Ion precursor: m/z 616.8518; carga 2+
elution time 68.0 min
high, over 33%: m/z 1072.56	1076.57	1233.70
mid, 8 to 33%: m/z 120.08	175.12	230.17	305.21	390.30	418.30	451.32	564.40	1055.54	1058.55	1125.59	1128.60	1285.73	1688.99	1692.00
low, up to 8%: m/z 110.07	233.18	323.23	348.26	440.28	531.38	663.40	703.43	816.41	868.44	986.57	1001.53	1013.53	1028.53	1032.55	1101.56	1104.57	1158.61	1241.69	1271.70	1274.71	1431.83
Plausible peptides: {"[+304.2071]-LGSTFTFR": "90%"}
Mods: a TMTpro tag on the N-terminus
Matched intensity: 13%
Bonds covered: 3 of 7
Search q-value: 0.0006
Taxon: Rattus norvegicus
Order not shown by the fragments: G2-T4, F5-F7
Peak assignments: y1 = 175.12, b1 = 418.30, b4 = 663.40, a1 = 390.30, imm(F) = 120.08, tag ion = 305.21

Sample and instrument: The material is from Rattus norvegicus. Sample details: material: hippocampus; time: aged (70 weeks old at start); tmt mix: ethanol gavage and water gavage rats; fraction: 5. The digesting enzyme was trypsin. Which instrument? Q Exactive HF.